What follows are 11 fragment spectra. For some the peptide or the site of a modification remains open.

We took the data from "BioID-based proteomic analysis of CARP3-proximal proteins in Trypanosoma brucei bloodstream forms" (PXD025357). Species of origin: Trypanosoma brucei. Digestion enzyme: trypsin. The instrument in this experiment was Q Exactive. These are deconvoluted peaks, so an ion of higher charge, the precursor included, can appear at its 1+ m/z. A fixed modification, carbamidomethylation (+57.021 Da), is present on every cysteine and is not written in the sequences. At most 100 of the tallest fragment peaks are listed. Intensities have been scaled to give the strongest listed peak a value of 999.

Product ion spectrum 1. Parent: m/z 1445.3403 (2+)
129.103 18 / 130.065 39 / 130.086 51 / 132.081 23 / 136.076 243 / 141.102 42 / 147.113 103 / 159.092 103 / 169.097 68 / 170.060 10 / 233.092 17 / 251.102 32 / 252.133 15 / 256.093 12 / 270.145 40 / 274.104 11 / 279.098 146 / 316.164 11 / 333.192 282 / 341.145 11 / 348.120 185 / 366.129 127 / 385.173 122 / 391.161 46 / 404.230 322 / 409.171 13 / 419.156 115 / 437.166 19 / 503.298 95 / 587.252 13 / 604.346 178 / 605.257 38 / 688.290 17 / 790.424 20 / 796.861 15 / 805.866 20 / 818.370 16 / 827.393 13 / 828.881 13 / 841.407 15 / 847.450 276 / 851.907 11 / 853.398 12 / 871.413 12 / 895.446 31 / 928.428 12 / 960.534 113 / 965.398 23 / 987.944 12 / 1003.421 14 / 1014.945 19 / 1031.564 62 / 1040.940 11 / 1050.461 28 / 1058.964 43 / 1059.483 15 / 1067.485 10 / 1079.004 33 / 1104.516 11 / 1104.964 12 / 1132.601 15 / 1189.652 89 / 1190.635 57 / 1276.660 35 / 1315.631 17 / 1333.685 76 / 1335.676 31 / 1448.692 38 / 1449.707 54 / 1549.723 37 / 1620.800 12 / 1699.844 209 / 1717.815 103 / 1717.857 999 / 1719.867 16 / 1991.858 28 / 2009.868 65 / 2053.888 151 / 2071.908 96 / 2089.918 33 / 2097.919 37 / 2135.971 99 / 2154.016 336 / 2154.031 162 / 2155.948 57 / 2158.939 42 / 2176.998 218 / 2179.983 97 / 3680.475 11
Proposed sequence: no confident match
Observed mass: 2888.666 Da

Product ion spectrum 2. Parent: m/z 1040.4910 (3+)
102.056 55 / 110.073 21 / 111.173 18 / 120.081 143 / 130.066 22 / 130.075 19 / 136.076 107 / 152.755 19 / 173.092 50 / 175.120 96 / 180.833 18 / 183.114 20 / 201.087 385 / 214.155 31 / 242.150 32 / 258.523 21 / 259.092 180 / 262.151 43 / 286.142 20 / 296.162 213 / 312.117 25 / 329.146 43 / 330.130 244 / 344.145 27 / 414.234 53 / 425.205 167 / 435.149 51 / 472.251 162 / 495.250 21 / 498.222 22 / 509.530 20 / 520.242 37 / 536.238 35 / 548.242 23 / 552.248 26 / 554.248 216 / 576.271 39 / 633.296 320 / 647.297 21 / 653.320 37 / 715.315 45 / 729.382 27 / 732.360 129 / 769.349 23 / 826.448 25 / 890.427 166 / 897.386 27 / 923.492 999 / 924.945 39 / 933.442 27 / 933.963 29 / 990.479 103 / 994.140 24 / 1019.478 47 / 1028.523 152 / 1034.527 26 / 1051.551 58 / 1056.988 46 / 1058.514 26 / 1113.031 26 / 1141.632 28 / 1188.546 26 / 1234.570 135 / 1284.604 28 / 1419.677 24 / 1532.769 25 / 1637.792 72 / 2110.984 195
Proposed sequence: unidentified
Observed mass: 3118.451 Da

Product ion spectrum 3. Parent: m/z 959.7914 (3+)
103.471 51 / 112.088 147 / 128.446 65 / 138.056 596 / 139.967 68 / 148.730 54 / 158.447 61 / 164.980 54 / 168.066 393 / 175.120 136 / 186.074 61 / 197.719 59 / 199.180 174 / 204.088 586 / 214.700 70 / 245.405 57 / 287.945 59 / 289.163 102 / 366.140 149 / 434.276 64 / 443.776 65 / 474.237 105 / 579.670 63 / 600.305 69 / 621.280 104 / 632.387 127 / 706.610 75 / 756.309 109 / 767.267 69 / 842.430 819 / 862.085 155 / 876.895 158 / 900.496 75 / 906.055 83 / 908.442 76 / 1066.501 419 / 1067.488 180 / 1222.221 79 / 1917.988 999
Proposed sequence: unknown
Observed mass: 2876.352 Da

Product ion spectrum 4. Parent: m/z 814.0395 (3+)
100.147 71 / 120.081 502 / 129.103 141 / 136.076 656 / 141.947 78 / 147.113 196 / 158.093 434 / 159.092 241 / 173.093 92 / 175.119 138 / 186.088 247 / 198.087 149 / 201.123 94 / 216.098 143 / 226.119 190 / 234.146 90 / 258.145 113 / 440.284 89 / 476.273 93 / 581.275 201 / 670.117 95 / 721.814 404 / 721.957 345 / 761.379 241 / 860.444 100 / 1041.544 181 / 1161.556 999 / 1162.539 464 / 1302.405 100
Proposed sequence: NAGDVMEYLNTAPDDVCVELSK
Assignment confidence: toss-up, 60%
Competing matches: none
Observed mass: 2439.097 Da
Fragment assignments:
* 129.10 = y(1)-H2O
* 136.08 = immonium Y
* 147.11 = y(1)
* 158.09 = a(2)
* 173.09 = int(TA)
* 186.09 = b(2)
* 198.09 = int(NT-H2O)
* 201.12 = int(LS)
* 216.10 = int(NT)
* 234.15 = y(2)
* 476.27 = y(4)
* 581.28 = y(10)++
* 1161.56 = y(10)

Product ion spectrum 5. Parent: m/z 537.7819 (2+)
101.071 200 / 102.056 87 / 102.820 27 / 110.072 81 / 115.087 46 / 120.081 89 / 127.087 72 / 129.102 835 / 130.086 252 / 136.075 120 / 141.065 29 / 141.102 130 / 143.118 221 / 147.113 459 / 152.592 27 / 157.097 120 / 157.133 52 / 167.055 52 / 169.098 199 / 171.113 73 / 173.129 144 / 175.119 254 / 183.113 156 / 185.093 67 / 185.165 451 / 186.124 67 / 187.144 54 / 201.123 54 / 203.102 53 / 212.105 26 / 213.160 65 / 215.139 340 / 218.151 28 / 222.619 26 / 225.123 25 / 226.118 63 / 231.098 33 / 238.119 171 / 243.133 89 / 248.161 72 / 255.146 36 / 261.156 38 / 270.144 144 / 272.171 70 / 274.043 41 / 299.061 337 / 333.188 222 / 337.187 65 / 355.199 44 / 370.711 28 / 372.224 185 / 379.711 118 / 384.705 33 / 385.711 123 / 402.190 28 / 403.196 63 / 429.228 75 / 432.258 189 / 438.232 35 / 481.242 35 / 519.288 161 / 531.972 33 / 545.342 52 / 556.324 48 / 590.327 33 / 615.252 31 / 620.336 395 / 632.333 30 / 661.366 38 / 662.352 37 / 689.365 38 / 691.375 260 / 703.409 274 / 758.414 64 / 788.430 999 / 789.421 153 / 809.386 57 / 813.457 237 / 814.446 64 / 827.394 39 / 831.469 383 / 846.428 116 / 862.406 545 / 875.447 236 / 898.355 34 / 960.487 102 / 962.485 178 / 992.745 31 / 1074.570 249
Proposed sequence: unknown
Observed mass: 1073.549 Da

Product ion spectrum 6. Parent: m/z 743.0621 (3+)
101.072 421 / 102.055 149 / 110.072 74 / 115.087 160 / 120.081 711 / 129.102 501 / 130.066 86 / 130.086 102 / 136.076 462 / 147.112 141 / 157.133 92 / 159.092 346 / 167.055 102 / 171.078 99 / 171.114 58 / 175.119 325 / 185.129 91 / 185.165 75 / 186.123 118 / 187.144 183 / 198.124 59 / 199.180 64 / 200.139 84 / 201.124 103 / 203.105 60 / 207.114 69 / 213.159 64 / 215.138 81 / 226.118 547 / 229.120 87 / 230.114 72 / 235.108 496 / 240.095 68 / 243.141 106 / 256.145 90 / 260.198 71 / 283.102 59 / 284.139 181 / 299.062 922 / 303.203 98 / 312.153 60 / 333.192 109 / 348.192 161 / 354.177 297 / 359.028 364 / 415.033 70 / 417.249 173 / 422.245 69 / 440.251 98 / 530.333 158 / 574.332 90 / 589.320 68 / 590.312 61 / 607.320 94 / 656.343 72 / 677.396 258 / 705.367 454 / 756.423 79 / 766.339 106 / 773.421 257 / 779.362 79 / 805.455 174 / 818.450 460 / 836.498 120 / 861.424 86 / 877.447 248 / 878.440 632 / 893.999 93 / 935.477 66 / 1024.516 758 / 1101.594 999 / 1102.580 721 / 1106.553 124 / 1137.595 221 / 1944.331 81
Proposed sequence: APATVAYVPQQPWIMNATLR
Assignment confidence: very likely, 90%
Competing matches: none
Explained intensity: 29% | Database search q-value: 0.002 | Observed mass: 2226.164 Da | Stretches of unproven order: A1-V5, A6-V8, P9-Q11, P12-W13, N16-L19
Fragment assignments:
* 101.07 = immonium Q
* 136.08 = immonium Y
* 159.09 = immonium W
* 175.12 = y(1)
* 186.12 = y(3)-H2O++
* 354.18 = int(PQQ)
* 422.25 = b(5)-H2O
* 440.25 = b(5)
* 574.33 = y(5)
* 656.34 = b(7)-H2O
* 705.37 = y(6)
* 773.42 = b(8)
* 818.45 = y(7)
* 1101.59 = y(9)

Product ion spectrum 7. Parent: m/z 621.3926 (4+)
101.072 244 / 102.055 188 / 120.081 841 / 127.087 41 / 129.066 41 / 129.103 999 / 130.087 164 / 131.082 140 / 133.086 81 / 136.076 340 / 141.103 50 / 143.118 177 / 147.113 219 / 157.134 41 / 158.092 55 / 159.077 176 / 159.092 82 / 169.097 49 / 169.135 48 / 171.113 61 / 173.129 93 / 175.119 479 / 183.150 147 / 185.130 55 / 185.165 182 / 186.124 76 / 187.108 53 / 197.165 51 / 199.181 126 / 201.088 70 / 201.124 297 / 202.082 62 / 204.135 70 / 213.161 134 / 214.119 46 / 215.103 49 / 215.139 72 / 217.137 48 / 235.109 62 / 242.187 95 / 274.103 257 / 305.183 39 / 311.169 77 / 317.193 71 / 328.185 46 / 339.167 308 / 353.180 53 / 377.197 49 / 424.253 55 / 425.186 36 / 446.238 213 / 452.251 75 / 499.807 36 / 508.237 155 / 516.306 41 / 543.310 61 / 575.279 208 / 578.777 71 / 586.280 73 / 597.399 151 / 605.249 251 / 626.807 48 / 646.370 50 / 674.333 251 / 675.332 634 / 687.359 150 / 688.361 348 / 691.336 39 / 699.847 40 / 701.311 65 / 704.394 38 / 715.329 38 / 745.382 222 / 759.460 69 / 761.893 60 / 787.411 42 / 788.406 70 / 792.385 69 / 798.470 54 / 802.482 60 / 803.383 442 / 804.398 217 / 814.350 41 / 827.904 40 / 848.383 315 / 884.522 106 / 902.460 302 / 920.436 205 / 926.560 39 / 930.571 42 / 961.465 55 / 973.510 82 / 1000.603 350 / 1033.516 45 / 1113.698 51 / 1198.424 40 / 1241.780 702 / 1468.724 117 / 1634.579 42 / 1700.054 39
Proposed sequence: no peptide assigned
Observed mass: 2481.541 Da

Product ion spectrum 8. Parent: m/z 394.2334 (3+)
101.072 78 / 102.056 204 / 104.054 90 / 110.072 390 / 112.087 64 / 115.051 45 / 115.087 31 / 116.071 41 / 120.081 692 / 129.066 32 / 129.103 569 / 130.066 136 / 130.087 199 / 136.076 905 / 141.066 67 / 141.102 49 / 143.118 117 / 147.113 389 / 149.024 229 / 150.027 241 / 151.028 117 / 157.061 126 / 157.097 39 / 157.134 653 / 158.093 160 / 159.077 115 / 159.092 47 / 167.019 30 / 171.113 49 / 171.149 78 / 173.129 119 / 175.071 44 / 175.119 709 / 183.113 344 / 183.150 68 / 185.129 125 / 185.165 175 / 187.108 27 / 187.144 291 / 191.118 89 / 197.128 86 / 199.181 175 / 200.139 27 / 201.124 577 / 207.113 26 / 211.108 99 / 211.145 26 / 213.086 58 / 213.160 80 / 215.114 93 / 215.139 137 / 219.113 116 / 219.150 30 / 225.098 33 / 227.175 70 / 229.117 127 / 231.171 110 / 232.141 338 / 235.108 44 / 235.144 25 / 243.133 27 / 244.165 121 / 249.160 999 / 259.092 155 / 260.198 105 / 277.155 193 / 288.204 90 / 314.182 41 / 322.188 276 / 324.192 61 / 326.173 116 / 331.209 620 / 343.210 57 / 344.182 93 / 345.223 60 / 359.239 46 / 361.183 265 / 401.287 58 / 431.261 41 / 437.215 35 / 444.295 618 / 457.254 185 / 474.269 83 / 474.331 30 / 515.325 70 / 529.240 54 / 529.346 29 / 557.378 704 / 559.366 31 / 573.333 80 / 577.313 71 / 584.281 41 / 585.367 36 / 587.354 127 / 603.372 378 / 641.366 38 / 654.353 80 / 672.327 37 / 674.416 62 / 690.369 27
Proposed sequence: unknown
Observed mass: 1179.678 Da

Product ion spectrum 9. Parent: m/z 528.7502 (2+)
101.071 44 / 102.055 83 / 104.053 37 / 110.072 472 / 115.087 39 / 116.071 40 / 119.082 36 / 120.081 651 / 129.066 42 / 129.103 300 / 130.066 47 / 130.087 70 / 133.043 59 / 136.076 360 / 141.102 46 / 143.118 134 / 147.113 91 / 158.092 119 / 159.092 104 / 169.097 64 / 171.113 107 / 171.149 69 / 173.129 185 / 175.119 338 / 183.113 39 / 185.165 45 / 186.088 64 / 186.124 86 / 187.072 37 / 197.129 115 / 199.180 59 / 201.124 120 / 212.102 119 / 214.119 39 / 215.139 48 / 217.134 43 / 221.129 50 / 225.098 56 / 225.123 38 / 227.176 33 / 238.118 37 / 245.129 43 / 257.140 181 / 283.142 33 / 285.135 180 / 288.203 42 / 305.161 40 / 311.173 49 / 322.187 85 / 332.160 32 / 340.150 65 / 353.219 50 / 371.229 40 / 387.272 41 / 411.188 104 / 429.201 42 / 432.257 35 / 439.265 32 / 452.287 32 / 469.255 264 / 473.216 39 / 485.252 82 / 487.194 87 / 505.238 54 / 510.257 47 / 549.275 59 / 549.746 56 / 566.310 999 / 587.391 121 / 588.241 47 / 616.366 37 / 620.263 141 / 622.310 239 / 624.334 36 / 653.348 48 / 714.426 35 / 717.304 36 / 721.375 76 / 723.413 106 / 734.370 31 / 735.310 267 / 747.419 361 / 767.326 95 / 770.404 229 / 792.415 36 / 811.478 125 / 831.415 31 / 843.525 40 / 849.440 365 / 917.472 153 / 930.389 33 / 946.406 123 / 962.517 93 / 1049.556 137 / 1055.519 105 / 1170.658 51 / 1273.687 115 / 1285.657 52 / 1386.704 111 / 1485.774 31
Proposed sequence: unknown
Observed mass: 1055.486 Da

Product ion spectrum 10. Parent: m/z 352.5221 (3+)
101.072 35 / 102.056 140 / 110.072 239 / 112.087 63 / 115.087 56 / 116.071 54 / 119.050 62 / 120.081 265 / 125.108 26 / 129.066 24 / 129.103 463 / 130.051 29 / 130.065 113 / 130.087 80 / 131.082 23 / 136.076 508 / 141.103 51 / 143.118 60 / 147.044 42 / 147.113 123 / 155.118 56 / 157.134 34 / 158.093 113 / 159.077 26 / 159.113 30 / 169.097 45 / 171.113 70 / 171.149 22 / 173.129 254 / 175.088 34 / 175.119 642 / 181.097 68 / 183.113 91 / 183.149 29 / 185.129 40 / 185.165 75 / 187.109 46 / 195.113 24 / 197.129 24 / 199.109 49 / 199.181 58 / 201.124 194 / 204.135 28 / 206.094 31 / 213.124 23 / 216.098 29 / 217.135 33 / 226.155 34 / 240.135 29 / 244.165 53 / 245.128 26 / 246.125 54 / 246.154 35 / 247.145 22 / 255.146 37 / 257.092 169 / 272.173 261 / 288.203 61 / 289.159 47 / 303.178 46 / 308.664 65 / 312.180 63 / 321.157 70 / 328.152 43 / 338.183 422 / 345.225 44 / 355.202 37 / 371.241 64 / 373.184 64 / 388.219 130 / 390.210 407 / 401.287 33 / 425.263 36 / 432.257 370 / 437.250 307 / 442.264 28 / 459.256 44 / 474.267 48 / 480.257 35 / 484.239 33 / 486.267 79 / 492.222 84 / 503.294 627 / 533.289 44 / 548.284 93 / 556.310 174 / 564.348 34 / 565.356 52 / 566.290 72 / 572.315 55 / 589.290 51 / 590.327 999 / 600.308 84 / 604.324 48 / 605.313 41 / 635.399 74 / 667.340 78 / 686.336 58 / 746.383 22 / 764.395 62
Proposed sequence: YKPTEVYR
Assignment confidence: very likely, 95%
Competing matches: none
Explained intensity: 25% | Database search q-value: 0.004 | Observed mass: 1054.544 Da | Stretches of unproven order: Y1-K2
Fragment assignments:
* 102.06 = immonium E
* 112.09 = immonium R-NH3
* 136.08 = immonium Y
* 158.09 = y(1)-NH3
* 175.12 = y(1)
* 195.11 = b(3)++
* 321.16 = y(2)-NH3
* 328.15 = int(PTE)
* 338.18 = y(2)
* 437.25 = y(3)
* 548.28 = y(4)-H2O
* 566.29 = y(4)
* 667.34 = y(5)
* 746.38 = y(6)-H2O
* 764.40 = y(6)

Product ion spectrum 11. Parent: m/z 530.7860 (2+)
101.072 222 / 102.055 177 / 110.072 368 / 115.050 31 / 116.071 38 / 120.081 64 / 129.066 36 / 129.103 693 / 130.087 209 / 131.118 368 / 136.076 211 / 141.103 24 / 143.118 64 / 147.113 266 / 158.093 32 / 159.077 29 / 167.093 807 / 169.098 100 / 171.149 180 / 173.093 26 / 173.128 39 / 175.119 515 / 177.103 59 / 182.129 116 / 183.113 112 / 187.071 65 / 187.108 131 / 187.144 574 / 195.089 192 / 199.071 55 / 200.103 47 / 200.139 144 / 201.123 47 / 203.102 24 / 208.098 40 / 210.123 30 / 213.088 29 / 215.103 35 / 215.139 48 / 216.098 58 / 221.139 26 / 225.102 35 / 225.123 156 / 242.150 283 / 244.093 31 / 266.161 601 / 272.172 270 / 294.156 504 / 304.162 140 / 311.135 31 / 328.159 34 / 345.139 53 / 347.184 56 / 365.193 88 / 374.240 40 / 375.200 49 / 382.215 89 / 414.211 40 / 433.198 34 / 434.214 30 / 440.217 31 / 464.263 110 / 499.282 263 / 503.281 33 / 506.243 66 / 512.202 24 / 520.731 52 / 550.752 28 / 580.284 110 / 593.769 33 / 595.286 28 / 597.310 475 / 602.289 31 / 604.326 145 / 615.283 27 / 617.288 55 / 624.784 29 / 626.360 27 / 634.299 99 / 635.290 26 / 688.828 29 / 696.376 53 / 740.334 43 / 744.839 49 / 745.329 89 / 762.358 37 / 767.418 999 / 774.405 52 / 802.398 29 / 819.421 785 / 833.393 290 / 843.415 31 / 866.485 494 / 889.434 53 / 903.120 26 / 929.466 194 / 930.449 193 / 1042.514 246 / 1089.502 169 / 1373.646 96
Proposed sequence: LQSQTENLK
Assignment confidence: very likely, 85%
Competing matches: none
Explained intensity: 27% | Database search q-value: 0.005 | Observed mass: 1059.557 Da | Stretches of unproven order: L1-Q2, S3-Q4, N7-L8
Fragment assignments:
* 101.07 = immonium Q
* 102.06 = immonium E
* 129.10 = y(1)-H2O
* 130.09 = y(1)-NH3
* 147.11 = y(1)
* 225.12 = b(2)-NH3
* 242.15 = b(2)
* 294.16 = y(5)-NH3++
* 374.24 = y(3)
* 440.22 = b(4)-NH3
* 503.28 = y(4)
* 604.33 = y(5)
* 802.40 = y(7)-NH3
* 819.42 = y(7)
* 929.47 = y(8)-H2O
* 930.45 = y(8)-NH3